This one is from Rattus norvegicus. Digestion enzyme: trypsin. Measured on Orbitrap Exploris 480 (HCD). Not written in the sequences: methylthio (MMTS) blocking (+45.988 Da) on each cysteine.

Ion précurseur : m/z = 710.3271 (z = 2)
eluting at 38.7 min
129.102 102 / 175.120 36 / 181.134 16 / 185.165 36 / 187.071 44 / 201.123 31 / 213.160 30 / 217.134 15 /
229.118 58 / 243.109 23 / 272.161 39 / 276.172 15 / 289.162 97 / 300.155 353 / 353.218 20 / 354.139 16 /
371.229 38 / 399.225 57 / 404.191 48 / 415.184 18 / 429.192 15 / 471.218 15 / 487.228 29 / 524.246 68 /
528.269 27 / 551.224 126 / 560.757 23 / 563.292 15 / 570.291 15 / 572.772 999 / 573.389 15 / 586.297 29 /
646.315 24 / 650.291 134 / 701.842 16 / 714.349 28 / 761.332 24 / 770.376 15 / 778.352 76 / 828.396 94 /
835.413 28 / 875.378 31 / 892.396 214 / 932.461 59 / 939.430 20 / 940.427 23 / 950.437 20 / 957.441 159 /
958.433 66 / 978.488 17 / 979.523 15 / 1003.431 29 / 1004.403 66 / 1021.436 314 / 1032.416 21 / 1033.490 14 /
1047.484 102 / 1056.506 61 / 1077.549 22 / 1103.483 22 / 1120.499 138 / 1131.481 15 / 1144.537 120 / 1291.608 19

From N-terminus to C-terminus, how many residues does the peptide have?
Residues: 12.

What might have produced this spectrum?
1. ADIVENQVM[Oxidation]DNR 90%

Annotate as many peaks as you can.
- 175.120: y1+
- 289.162: y2+
- 404.191: y3+
- 551.224: y4+
- 650.291: y5+
- 778.352: y6+
- 892.396: y7+
- 1021.436: y8+
- 1120.499: y9+
- 560.757: y9++
- 187.071: b2+
- 300.155: b3+
- 399.225: b4+
- 528.269: b5+
- 770.376: b7+
- 487.228: y4-CH4SO+
- 586.297: y5-CH4SO+
- 761.332: y6-NH3+
- 828.396: y7-CH4SO+
- 875.378: y7-NH3+
- 957.441: y8-CH4SO+
- 1003.431: y8-H2O+
- 1004.403: y8-NH3+
- 1056.506: y9-CH4SO+
- 1103.483: y9-NH3+
- 272.161: a3+
- 371.229: a4+
- 185.165: int. IV-CO
- 201.123: int. DI-CO
- 213.160: int. IV
- 229.118: int. DI
- 471.218: int. VENQ
Probably mixed in: GGGAVVENTTTGLSR, charge 2, m/z 709.87; its peaks: b4+ 243.109, b7+ 570.291, y9+ 978.488, y10+ 1077.549